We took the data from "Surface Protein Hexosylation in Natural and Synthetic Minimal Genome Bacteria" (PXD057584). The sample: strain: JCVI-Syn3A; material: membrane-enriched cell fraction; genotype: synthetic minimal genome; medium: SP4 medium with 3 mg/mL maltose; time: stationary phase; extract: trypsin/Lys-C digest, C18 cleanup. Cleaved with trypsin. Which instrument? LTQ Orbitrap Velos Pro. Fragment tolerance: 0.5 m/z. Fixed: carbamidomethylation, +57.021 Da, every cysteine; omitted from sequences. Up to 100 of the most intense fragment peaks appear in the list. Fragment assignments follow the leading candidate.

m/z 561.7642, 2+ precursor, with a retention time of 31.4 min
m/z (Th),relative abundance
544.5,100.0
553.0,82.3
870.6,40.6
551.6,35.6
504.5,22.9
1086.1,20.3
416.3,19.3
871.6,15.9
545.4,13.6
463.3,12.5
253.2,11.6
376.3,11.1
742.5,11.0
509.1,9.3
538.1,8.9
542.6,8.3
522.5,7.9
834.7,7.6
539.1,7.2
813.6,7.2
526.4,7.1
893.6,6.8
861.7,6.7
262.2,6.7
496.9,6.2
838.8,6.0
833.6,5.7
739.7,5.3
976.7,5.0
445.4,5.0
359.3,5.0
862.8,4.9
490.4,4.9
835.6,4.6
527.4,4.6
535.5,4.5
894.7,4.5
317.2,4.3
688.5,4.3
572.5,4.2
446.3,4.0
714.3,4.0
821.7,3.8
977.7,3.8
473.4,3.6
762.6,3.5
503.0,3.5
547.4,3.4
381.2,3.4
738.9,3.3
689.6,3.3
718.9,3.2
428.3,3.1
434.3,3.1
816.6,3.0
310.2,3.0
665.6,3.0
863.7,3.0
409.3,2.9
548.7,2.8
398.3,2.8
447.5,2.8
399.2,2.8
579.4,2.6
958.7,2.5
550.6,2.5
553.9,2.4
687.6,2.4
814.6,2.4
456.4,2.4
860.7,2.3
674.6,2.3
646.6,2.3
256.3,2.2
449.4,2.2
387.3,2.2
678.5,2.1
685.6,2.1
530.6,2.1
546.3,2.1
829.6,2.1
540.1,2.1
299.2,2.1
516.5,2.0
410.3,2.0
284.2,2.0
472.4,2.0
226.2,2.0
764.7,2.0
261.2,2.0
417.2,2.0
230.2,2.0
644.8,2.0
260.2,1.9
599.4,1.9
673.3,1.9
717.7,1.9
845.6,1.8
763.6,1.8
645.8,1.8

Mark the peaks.
precursor-H2O^2+ at 553.0, y8 at 870.6, b6 at 551.6, y9^2+ at 504.5, y8 iso1 at 871.6, b2 at 253.2, y6 at 742.5, y7 at 813.6, y2 at 262.2, b9 at 976.7, y4 at 572.5, b7 at 714.3, b9 iso1 at 977.7, b4 at 381.2, b3 at 310.2, y3 at 409.3, y7 iso1 at 814.6, y5 at 685.6

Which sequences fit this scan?
DHGAGIYFDK
Estimated probability: 99%
Runners-up: n/a

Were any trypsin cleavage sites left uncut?
Missed cleavages: none.

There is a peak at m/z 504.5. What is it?
For m/z 504.5, the assignment is y9^2+: the last 9 residues (HGAGIYFDK), charge 2+.

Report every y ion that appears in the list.
y2, y3, y4, y5, y6, y7, y8 and y9.